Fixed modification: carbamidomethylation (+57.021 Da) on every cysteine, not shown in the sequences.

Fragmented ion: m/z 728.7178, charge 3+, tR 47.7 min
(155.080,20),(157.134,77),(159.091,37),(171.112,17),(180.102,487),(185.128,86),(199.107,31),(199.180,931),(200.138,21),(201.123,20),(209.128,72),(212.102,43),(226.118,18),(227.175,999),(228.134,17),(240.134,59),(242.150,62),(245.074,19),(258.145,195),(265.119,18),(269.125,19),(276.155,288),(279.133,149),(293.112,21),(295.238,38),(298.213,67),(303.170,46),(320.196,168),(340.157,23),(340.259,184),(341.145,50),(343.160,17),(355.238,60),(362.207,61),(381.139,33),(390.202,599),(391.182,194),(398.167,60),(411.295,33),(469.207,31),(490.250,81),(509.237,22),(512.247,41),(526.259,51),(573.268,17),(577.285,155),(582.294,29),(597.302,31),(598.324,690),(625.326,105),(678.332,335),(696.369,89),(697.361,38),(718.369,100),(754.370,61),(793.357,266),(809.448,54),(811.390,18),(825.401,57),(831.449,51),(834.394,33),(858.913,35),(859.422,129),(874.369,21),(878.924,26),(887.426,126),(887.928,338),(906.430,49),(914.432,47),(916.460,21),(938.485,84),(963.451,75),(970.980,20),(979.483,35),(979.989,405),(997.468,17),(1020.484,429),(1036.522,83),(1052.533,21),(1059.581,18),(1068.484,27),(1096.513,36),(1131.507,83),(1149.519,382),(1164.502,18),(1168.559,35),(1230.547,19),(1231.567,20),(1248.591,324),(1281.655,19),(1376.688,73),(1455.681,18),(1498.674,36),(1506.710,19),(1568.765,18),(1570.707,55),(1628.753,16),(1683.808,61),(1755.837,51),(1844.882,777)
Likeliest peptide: ILIAGPNEKVEGGLDTSVDEK, probability 99%
Modified residues: none
Molecular formula: C94H158N24O35
Calculated mass: 2183.1321 Da
Share of listed intensity explained: 58%
Bond coverage: 16 of 20
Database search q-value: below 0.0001
Organism: Sordaria macrospora
Observed mass: 2183.132 Da
Order taken from the database: P6-E8, E20-K21
Explained peaks: b2 (227.175), a2 (199.180), y18 (1844.882), y10 (1020.484), y11 (1149.519), y6 (678.332), y12 (1248.591), y2 (276.155), y7 (793.357), y2-H2O (258.145), y3 (391.182), b3 (340.259), y5 (577.285), y17(2+) (887.426), int. IA (185.128), y11-H2O (1131.507), y4 (490.250), int. IA-CO (157.134), y9 (963.451), y13 (1376.688), int. LIA (298.213), int. IAG (242.150), int. GPNE (398.167), y17-H2O (1755.837), int. PNE (341.145), y8 (906.430), y18-NH3(2+) (914.432), int. PN (212.102), y16(2+) (858.913), y19(2+) (979.483), b4 (411.295), y17-NH3(2+) (878.924), y12-NH3 (1231.567), y19-NH3(2+) (970.980), int. GP (155.080), int. DE (245.074), int. GPN (269.125), int. AGP (226.118), int. GL (171.112), int. GGL (228.134), int. VEGG (343.160)

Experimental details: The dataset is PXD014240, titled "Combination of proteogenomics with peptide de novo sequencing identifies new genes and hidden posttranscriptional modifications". Source organism: Sordaria macrospora. Sample details: strain: R19027 (wild type); genotype: wild type; genome: PRJNA391581; material: mycelium; time: 7 days; medium: BMM liquid medium; method: trypsin digestion, pH 8. Enzyme used for proteolysis: trypsin.